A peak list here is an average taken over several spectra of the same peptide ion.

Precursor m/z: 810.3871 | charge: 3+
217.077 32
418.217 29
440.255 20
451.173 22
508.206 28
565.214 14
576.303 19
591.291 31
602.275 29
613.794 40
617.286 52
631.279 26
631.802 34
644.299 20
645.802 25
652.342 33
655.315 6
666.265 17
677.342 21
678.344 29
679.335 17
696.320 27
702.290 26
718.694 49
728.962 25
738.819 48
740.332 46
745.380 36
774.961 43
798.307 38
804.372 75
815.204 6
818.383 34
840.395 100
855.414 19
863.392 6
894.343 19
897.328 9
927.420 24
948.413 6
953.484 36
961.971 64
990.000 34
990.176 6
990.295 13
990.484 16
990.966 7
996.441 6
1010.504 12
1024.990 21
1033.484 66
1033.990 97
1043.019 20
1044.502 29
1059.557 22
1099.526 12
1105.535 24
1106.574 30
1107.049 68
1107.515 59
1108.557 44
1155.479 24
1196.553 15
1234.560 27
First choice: SEFSGGTKPVNEGEGLYTGTGDVK, probability 99%
Molecular formula: C104H161N27O40
Monoisotopic mass: 2428.1394 Da
Matched intensity: 47%
Bonds covered: 16 of 23
Residues whose order the peaks leave open: S1-E2, P9-V10, N11-E12, G19-T20, G21-K24
Matched peaks: 217.077 (b2) | 418.217 (y4) | 451.173 (b4) | 508.206 (b5) | 565.214 (b6) | 576.303 (y6) | 617.286 (b12^2+) | 645.802 (b13^2+) | 666.265 (b7) | 677.342 (y7) | 738.819 (b15^2+) | 804.372 (parent-H2O^3+) | 818.383 (y16^2+) | 840.395 (y8) | 927.420 (b18^2+) | 953.484 (y9) | 990.000 (y20^2+) | 990.484 (b10) | 1010.504 (y10) | 1024.990 (y21-NH3^2+) | 1033.484 (y21^2+) | 1033.990 (y21^2+ isotope) | 1107.049 (y22^2+) | 1196.553 (y12)

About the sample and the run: The origin of the sample is Zea mays. Fragmentation: CID.